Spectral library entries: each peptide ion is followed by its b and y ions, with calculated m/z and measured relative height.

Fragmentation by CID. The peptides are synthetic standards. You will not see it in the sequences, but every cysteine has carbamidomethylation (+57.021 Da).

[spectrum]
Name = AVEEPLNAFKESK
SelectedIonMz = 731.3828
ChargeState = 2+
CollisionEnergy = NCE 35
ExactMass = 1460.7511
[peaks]
234.145 = 6% <y2>
300.155 = 4% <b3>
363.187 = 3% <y3>
429.198 = 7% <b4>
468.761 = 2% <y8²⁺>
491.282 = 5% <y4>
517.287 = 22% <y9²⁺>
526.251 = 1% <b5>
581.809 = 15% <y10²⁺>
614.814 = 1% <b11²⁺>
638.351 = 10% <y5>
639.335 = 5% <b6>
646.330 = 47% <y11²⁺>
658.330 = 2% <b12²⁺>
695.864 = 7% <y12²⁺>
709.388 = 19% <y6>
753.378 = 1% <b7>
823.431 = 9% <y7>
824.415 = 6% <b8>
936.515 = 5% <y8>
971.483 = 3% <b9>
1033.568 = 100% <y9>
1099.578 = 1% <b10>
1162.610 = 12% <y10>
1228.621 = 16% <b11>
1291.653 = 11% <y11>
1315.653 = 7% <b12>

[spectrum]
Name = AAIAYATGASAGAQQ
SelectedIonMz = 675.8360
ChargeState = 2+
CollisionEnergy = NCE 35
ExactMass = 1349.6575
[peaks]
256.166 = 11% <b3>
275.135 = 9% <y2>
327.203 = 12% <b4>
346.172 = 3% <y3>
403.194 = 17% <y4>
474.231 = 17% <y5>
490.266 = 31% <b5>
561.303 = 100% <b6>
632.300 = 17% <y7>
662.351 = 33% <b7>
689.321 = 40% <y8>
719.372 = 7% <b8>
790.409 = 92% <b9>
861.406 = 51% <y10>
877.441 = 19% <b10>
948.479 = 14% <b11>
1005.500 = 7% <b12>
1024.469 = 30% <y11>
1076.537 = 18% <b13>
1095.506 = 43% <y12>
1204.596 = 35% <b14>

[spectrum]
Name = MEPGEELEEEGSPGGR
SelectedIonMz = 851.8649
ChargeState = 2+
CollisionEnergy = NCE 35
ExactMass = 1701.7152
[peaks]
386.215 = 7% <y4>
473.247 = 3% <y5>
530.268 = 4% <y6>
659.311 = 3% <y7>
673.250 = 2% <b6>
721.823 = 100% <y14²⁺>
786.334 = 2% <b7>
788.353 = 6% <y8>
915.376 = 2% <b8>
917.396 = 4% <y9>
1030.480 = 2% <y10>
1044.419 = 2% <b9>
1159.523 = 2% <y11>
1173.462 = 2% <b10>
1230.483 = 2% <b11>
1317.515 = 5% <b12>
1442.639 = 3% <y14>

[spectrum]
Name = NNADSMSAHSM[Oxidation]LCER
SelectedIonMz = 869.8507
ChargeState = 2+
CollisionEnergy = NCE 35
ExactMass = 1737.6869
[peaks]
415.157 = 17% <b4>
464.192 = 25% <y3>
502.189 = 17% <b5>
553.740 = 8% <y9²⁺>
577.276 = 42% <y4>
581.716 = 8% <b11²⁺>
633.230 = 8% <b6>
662.776 = 58% <y11²⁺>
720.262 = 42% <b7>
724.312 = 42% <y5>
755.808 = 58% <y13²⁺>
791.299 = 17% <b8>
811.344 = 100% <y6>
812.829 = 42% <y14²⁺>
928.358 = 58% <b9>
948.403 = 92% <y7>
1015.390 = 25% <b10>
1019.440 = 42% <y8>
1106.472 = 100% <y9>
1162.425 = 17% <b11>
1237.512 = 25% <y10>
1275.509 = 17% <b12>
1324.544 = 33% <y11>
1439.571 = 17% <y12>
1564.583 = 8% <b14>

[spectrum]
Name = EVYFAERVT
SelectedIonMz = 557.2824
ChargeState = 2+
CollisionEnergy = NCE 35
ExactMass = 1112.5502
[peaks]
219.134 = 5% <y2>
229.118 = 10% <b2>
361.695 = 2% <y6²⁺>
375.235 = 29% <y3>
392.182 = 9% <b3>
443.227 = 37% <y7²⁺>
448.219 = 20% <b7²⁺>
492.761 = 16% <y8²⁺>
497.753 = 84% <b8²⁺>
504.278 = 58% <y4>
539.250 = 100% <b4>

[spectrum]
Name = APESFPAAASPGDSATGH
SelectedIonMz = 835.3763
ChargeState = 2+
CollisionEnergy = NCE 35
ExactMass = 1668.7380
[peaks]
298.140 = 2% <b3>
314.146 = 5% <y3>
385.172 = 5% <b4>
472.215 = 6% <y5>
485.715 = 5% <y11²⁺>
532.240 = 12% <b5>
569.760 = 4% <y13²⁺>
644.263 = 7% <y7>
686.810 = 2% <y15²⁺>
700.330 = 4% <b7>
741.316 = 30% <y8>
771.367 = 10% <b8>
799.858 = 4% <y17²⁺>
828.348 = 7% <y9>
899.385 = 18% <y10>
929.436 = 8% <b10>
970.422 = 11% <y11>
1041.460 = 5% <y12>
1138.512 = 100% <y13>
1198.537 = 4% <b13>
1285.570 = 6% <b14>
1356.607 = 2% <b15>
1372.613 = 4% <y15>
1457.654 = 2% <b16>
1514.676 = 1% <b17>

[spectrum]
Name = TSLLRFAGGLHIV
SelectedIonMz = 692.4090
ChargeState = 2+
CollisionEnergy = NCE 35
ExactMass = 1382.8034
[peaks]
302.171 = 1% <b3>
368.229 = 4% <y3>
452.256 = 4% <b9²⁺>
538.335 = 1% <y5>
541.827 = 1% <y10²⁺>
571.356 = 2% <b5>
577.327 = 100% <b11²⁺>
595.356 = 3% <y6>
598.369 = 1% <y11²⁺>
633.870 = 69% <b12²⁺>
666.393 = 1% <y7>
789.462 = 6% <b7>
813.462 = 2% <y8>
846.483 = 3% <b8>
903.505 = 3% <b9>
969.563 = 2% <y9>
1016.589 = 34% <b10>
1082.647 = 2% <y10>
1153.648 = 5% <b11>

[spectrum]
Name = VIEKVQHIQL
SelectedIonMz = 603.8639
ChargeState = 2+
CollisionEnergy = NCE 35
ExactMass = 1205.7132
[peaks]
213.160 = 2% <b2>
260.160 = 15% <y2>
342.202 = 4% <b3>
369.219 = 1% <y6²⁺>
373.245 = 7% <y3>
417.745 = 18% <b7²⁺>
433.266 = 29% <y7²⁺>
470.297 = 8% <b4>
474.287 = 21% <b8²⁺>
497.788 = 2% <y8²⁺>
510.303 = 21% <y4>
538.317 = 100% <b9²⁺>
554.330 = 4% <y9²⁺>
569.366 = 23% <b5>
638.362 = 19% <y5>
697.424 = 15% <b6>
737.430 = 20% <y6>
834.483 = 34% <b7>
947.567 = 89% <b8>
1075.626 = 1% <b9>

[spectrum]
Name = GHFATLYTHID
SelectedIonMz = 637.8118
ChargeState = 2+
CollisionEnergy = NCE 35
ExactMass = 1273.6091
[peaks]
195.088 = 23% <b2>
247.129 = 9% <y2>
324.653 = 11% <y5²⁺>
342.156 = 37% <b3>
384.188 = 17% <y3>
413.193 = 20% <b4>
446.222 = 6% <b8²⁺>
467.237 = 6% <y8²⁺>
485.235 = 23% <y4>
514.241 = 80% <b5>
540.772 = 26% <y9²⁺>
571.293 = 100% <b10²⁺>
609.301 = 31% <y10²⁺>
627.325 = 17% <b6>
648.299 = 20% <y5>
761.383 = 29% <y6>
790.388 = 20% <b7>
862.430 = 37% <y7>
891.436 = 17% <b8>
933.468 = 60% <y8>
1028.495 = 17% <b9>
1080.536 = 77% <y9>

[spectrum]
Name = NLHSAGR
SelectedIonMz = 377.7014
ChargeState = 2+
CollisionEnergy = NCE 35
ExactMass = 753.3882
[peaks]
175.119 = 1% <y1>
228.134 = 7% <b2>
232.140 = 2% <y2>
264.138 = 100% <y5²⁺>
303.178 = 8% <y3>
320.680 = 13% <y6²⁺>
365.193 = 12% <b3>
390.210 = 39% <y4>
452.225 = 2% <b4>
527.268 = 49% <y5>